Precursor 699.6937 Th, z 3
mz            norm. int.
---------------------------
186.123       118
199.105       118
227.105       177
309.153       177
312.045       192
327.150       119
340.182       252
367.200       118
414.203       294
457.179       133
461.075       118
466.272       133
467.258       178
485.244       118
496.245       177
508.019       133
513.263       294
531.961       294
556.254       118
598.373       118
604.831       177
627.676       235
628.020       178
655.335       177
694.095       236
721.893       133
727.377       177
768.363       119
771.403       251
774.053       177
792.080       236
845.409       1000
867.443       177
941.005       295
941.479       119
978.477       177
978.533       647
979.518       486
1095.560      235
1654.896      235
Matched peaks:
- 845.409: y8
- 941.005: y17++
- 414.203: y8-H2O++
- 771.403: y14++
- 1095.560: y10
- 1654.896: y15
- 604.831: y11++
- 655.335: b6
- 941.479: y9-NH3
- 556.254: b5
Candidates, best first:
1) DTPELVSFLHLPVQSGSDR [highly likely]
Molecular formula: C92H145N25O31
Calculated mass: 2096.0538 Da
Precursor mass error: +2.6 ppm
Cleavages seen: 7 of 18
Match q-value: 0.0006
Protein match: tRNA-2-methylthio-N(6)-dimethylallyladenosine synthase (miaB, P0AEI3)
Protein positions: 254-272
Protein's organism: Escherichia coli
Observed mass: 2096.059 Da
Order not shown by the fragments: D1-T2, P3-E4, S7-F8, H10-L11, P12-R19

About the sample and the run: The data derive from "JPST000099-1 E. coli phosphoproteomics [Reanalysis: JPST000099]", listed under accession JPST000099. The sample was prepared from Escherichia coli. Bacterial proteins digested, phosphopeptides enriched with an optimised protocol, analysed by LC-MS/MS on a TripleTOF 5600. Sample conditions: extract: phosphopeptide enrichment. Proteins were digested with trypsin. Spectra were acquired on TripleTOF 5600.